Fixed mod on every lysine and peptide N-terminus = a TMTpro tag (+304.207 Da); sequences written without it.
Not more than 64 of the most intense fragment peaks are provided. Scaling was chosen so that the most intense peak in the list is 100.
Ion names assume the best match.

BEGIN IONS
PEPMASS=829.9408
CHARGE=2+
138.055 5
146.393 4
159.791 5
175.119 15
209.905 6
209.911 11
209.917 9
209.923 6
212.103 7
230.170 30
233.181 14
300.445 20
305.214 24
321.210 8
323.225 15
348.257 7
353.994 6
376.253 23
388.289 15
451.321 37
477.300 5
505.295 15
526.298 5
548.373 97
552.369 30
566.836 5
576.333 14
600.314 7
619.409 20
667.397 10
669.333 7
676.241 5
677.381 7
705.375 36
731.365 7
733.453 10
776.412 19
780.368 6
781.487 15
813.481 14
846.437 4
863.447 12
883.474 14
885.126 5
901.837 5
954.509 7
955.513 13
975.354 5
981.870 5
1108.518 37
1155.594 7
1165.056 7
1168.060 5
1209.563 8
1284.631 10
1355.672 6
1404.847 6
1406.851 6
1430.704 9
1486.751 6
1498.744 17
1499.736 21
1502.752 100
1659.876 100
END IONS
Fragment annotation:
tag ion: 305.214
a1: 348.257
b1: 376.253
y1: 451.321
a2: 477.300
b2: 505.295
y2: 552.369
b3: 576.333
y3: 667.397
a4: 677.381
b4: 705.375
b5: 776.412
b6: 863.447
y5: 883.474
y6: 954.509
Leading candidate: AEAEASEDTK
Match confidence: almost certain, 99%
Formula: C57[13C]14H117N13[15N]4O27; Bond coverage: 9 of 9; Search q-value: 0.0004; From protein: Centrosomal protein of 68 kDa (CEP68, Q76N32); Location: 8-17; Observed mass: 1657.867 Da; Residues the ladder does not order: none

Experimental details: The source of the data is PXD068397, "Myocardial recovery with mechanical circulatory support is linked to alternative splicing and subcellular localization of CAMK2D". The origin of the sample is Homo sapiens. Proteolysis was carried out with trypsin. The spectra were recorded on Q Exactive HF-X. Peaks come from MaxQuant's processed lists, in which most multiply charged fragments are given as 1+.